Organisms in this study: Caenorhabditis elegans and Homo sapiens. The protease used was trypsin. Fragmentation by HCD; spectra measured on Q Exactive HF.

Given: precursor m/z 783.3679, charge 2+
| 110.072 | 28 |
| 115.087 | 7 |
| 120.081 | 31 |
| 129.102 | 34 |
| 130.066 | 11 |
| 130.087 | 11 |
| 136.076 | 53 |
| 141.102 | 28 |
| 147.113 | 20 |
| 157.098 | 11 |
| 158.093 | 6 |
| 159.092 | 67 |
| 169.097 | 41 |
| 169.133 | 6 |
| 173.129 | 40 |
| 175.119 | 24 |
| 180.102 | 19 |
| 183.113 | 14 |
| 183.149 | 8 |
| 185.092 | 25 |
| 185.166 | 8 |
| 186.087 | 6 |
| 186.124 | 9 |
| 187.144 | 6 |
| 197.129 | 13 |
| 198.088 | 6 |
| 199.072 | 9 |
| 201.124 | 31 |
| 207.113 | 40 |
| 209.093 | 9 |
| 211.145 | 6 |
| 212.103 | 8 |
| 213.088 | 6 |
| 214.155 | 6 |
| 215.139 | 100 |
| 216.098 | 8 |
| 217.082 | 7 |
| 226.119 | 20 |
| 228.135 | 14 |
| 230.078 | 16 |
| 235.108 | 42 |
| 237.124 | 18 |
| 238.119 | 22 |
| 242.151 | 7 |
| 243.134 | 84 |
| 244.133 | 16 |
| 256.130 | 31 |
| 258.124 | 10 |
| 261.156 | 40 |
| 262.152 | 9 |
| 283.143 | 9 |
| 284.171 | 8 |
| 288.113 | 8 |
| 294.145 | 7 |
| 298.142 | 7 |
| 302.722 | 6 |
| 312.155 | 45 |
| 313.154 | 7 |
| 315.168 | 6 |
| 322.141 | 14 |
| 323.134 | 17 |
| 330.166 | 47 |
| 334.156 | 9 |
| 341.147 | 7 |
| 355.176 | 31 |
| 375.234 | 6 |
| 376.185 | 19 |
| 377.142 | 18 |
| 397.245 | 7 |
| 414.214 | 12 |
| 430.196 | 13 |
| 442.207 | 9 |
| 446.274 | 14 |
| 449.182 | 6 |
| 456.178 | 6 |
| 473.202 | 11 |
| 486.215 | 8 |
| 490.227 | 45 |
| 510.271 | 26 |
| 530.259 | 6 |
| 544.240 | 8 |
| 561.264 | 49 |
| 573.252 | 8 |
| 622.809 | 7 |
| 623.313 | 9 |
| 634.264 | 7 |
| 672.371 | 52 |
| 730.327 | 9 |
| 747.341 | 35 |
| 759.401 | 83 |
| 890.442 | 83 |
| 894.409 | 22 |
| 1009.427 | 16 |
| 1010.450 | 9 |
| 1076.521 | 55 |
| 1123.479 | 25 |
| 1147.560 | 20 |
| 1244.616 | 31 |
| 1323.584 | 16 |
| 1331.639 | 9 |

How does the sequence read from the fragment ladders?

At charge 2+, a precursor m/z of 783.3679 gives a neutral mass of 1564.721 Da.

The y ladder begins at 19.018 (water plus a proton) and is read from the C-terminus:
y1 147.113: +128.095 = K
y2 261.156: +114.043 = N
y3 376.185: +115.029 = D
y4 490.227: +114.042 = N
y5 561.264: +71.037 = A
y6 747.341: +186.077 = W
y7 894.409: +147.068 = F
y8 1009.427: +115.018 = D
y9 1123.479: +114.052 = N
y11 1323.584: +200.105 = tentatively L/I + S, or T + V, order unknown
MH+ minus the last y ion: 242.14 = tentatively E + L/I, or K + N, order unknown

Start at 1.007 (a proton) and follow the b series from the N-terminus:
b2 243.134: +242.127 = tentatively E + L/I, or K + N, order unknown
b3 330.166: +87.032 = S

Between the cleavages of b 330.166 and y 1123.479, by the precursor mass: 113.09 = L/I

Reading, N- to C-terminus: [242.127]SLNDFWANDNK (unresolved stretches are given as masses). Each L may be isoleucine.

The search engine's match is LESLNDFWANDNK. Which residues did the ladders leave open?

242.127 Da is LE, whose residues add up to 242.127.
Calculated mass 1564.716 Da; observed 1564.721 Da.

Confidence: confident, 99%
Fragment matches: 120.081 (F immonium); 129.102 (y1-H2O); 130.087 (y1-NH3); 147.113 (y1); 159.092 (W immonium); 215.139 (a2); 243.134 (b2); 244.133 (y2-NH3); 261.156 (y2); 312.155 (b3-H2O); 315.168 (internal-SLN); 330.166 (b3); 376.185 (y3); 430.196 (internal-SLND); 449.182 (internal-DFW); 473.202 (y4-NH3); 490.227 (y4); 544.240 (y5-NH3); 561.264 (y5); 747.341 (y6); 894.409 (y7); 1009.427 (y8); 1123.479 (y9); 1323.584 (y11)